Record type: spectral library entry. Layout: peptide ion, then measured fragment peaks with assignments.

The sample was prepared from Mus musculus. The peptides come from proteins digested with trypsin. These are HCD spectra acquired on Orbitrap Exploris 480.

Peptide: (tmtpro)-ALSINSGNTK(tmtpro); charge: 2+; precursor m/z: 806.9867
175.120; 29 | 226.121; 21 | 226.559; 13
230.172; 71 | 232.178; 17 | 233.182; 23
248.196; 15 | 272.174; 25 | 305.216; 53 cleaved tag
322.243; 19 | 348.258; 21 a1 | 376.254; 100 b1
388.291; 13 | 402.217; 12 | 451.323; 57 y1
461.309; 11 | 489.339; 56 b2 | 512.305; 11
520.808; 15 | 521.310; 26 | 524.320; 11
534.360; 17 y2-H2O | 542.584; 13 | 548.377; 15 a3
552.373; 24 y2 | 558.361; 23 b3-H2O | 576.372; 60 b3
578.694; 11 | 581.214; 14 | 582.311; 15
597.914; 12 | 601.900; 12 | 609.890; 38
644.317; 11 | 651.349; 20 | 666.415; 12 y3
672.828; 10 | 677.422; 39 | 687.838; 10
689.457; 26 b4 | 723.438; 41 y4 | 791.297; 11
798.474; 19 precursor-NH3 2+ | 803.502; 33 b5 | 810.469; 51 y5
890.536; 22 b6 | 924.511; 53 y6 | 984.450; 11
994.142; 12 | 1061.596; 14 b8 | 1124.633; 26 y8
1146.567; 13 | 1237.716; 43 y9 | 1253.558; 14
1422.813; 12 | 1434.813; 15 | 1439.825; 11
1440.831; 17 | 1450.833; 13 | 1451.832; 65
1452.830; 76 | 1455.836; 35 | 1456.836; 56
1457.840; 79
Confidence: high

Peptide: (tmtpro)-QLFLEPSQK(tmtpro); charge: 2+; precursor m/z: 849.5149
179.171; 5 | 230.172; 14 | 232.179; 4
233.182; 20 | 233.188; 7 | 234.185; 21
305.216; 9 cleaved tag | 305.224; 5 | 322.243; 3
388.290; 6 | 433.277; 18 b1 | 451.325; 32 y1
518.369; 10 a2 | 546.364; 20 b2 | 547.359; 4
579.385; 5 y2 | 621.394; 4 | 633.339; 4
633.397; 13 | 634.392; 8 | 636.409; 17
676.441; 4 | 686.425; 3 | 693.430; 32 b3
704.435; 18 | 787.473; 3 | 794.478; 41
805.483; 19 | 817.996; 10 | 827.947; 7
832.478; 7 | 840.510; 4 precursor-H2O 2+ | 841.011; 6 precursor-NH3 2+
876.558; 3 | 886.542; 10 | 893.547; 14
904.552; 19 | 990.529; 3 | 994.596; 20
1005.601; 12 y6 | 1062.624; 7 | 1065.634; 6
1086.569; 4 | 1089.632; 13 | 1119.647; 3 b7
1120.643; 5 | 1152.665; 13 y7 | 1153.626; 3
1247.703; 11 b8 | 1265.738; 4 y8 | 1322.776; 3
1373.750; 3 | 1393.811; 4 | 1394.812; 4
1464.850; 6 | 1465.850; 6 | 1478.860; 3
1479.855; 4 | 1492.861; 3 | 1508.855; 4
1517.879; 7 | 1518.870; 11 | 1535.888; 66
1536.888; 100
Confidence: fairly high